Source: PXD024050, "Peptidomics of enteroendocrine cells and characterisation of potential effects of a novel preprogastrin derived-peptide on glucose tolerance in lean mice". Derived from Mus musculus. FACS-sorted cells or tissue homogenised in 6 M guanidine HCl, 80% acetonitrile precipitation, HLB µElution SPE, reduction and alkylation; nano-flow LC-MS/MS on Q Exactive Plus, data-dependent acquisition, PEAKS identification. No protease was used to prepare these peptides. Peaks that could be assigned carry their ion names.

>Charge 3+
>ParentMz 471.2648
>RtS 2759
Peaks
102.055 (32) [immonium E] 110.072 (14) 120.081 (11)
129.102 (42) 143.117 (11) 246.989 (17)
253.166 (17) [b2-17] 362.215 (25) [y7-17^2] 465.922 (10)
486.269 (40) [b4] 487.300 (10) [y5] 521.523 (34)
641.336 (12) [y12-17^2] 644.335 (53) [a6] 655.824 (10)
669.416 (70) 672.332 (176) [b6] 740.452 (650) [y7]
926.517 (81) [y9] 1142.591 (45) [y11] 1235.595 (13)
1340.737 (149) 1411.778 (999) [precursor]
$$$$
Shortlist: {"LRTDGEPRARLGA": "highly likely"}
Modifications: none; Formula: C58H102N22O19; Monoisotopic mass: 1410.7692 Da; Precursor mass error: +2.4 ppm; Bonds covered: 4 of 12; Protein: Cholecystokinin (Cck, P09240); Species: Mus musculus; Measured neutral mass: 1410.773 Da; Residues whose order the peaks leave open: L1-R2, T3-D4, G5-E6, P7-R8, A9-A13